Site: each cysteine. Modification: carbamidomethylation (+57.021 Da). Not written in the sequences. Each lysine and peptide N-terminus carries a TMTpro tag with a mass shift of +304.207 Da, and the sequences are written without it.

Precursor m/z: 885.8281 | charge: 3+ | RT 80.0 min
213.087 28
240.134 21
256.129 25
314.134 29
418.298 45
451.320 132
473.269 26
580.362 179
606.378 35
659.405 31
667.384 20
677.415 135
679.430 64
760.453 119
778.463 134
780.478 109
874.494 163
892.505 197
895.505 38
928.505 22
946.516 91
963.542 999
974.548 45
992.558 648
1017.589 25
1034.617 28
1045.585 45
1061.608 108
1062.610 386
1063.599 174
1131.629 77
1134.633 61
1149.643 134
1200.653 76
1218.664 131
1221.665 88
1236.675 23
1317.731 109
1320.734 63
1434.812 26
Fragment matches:
- 213.09: int. PD
- 240.13: int. AAP
- 314.13: int. PDT
- 418.30: b1
- 451.32: y1
- 580.36: y2
- 606.38: b3
- 659.41: b4-H2O
- 677.42: b4
- 679.43: y3
- 760.45: b5-H2O
- 778.46: b5
- 780.48: y4
- 874.49: b6-H2O
- 892.51: b6
- 895.51: y5
- 946.52: b7-NH3
- 963.54: b7
- 974.55: y6-H2O
- 992.56: y6
- 1034.62: a8
- 1045.59: b8-NH3
- 1062.61: b8
- 1063.60: y7
- 1131.63: b9-H2O
- 1134.63: y8
- 1149.64: b9
- 1218.66: b10-H2O
- 1221.67: y9
- 1236.68: b10
- 1317.73: b11-H2O
- 1320.73: y10
- 1434.81: b12
Putative peptide: ISTATNAVSSVVSAAPDTVEK 0.99
Chemical formula: C102[13C]14H197N25[15N]4O40 | Monoisotopic mass: 2654.4624 Da | Precursor error: +0.0 ppm | Backbone bonds with an ion: 19 of 20 | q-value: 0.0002 | Observed mass: 2654.462 Da

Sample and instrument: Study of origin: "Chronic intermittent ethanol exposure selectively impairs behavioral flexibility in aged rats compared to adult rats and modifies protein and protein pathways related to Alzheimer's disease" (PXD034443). The sample under study is from Rattus norvegicus. Sample details: material: hippocampus; time: aged (70 weeks old at start); tmt mix: ethanol gavage and water gavage rats; fraction: 17. The enzyme used for digestion was trypsin. MS/MS acquired on Q Exactive HF.